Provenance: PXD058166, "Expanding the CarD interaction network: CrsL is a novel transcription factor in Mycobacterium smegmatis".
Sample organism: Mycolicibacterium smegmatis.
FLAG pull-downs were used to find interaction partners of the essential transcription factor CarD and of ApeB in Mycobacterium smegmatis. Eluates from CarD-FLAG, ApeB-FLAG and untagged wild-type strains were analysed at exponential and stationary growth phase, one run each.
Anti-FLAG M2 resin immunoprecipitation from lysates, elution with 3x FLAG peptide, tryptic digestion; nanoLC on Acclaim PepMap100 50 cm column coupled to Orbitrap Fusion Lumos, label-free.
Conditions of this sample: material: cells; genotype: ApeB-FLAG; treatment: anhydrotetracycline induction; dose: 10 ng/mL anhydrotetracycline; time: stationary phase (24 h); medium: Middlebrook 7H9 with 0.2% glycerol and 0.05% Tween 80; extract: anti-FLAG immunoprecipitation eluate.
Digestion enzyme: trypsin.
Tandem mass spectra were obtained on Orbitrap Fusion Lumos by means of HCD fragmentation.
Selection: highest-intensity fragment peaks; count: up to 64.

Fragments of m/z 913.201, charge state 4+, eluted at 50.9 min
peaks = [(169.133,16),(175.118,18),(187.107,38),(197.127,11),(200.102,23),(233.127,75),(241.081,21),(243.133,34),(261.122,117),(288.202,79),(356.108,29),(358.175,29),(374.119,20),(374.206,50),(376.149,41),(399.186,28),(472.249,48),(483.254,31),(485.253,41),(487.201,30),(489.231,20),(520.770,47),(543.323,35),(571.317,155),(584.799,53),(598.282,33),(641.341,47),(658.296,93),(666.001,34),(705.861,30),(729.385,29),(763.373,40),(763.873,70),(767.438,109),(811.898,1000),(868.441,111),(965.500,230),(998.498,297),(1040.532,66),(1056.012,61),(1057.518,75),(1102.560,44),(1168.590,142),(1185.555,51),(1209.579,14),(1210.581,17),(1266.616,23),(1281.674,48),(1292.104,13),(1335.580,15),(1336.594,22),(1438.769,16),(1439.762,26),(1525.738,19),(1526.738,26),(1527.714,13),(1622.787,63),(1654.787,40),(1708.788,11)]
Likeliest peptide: DVTRVPVSDAQLEEDPYLPPYYHPGPEAPEIR (0.99)
Monoisotopic mass: 3648.7736 Da; Protein match: Pyruvate dehydrogenase E1 component (aceE, A0R0B0); Residues: 452-483; Organism: Mycolicibacterium smegmatis
Annotated peaks:
- 175.118: y1 +R
- 288.202: y2 +I
- 868.441: y8
- 965.500: y9 +P
- 483.254: y9++
- 1102.560: y10 +H
- 1525.738: y13 +PYY
- 763.373: y13++
- 1622.787: y14 +P
- 811.898: y14++
- 998.498: y17++ +PYL
- 666.001: y17+++
- 1056.012: y18++ +D
- 472.249: b4
- 571.317: b5 +V
- 767.438: b7 +PV
- 485.253: b9++ +SD
- 1040.532: b10 +A
- 520.770: b10++
- 1168.590: b11 +Q
- 584.799: b11++
- 1281.674: b12 +L
- 641.341: b12++
- 705.861: b13++ +E
- 1654.787: b15 +ED
- 187.107: a2
- 543.323: a5
- 169.133: internal-VP-CO
- 197.127: internal-VP
- 200.102: internal-AQ
- 233.127: internal-PY-CO
- 243.133: internal-LE
- 261.122: internal-PY
- 356.108: internal-EED-H2O
- 358.175: internal-PPY
- 374.119: internal-EED
- 374.206: internal-PYL
- 376.149: internal-DPY
- 399.186: internal-PVSD
- 487.201: internal-LEED
- 489.231: internal-DPYL
- 598.282: internal-PVSDAQ
- 658.296: internal-PPYYH
- 763.873: y13++ M+1
- 1526.738: y13 M+1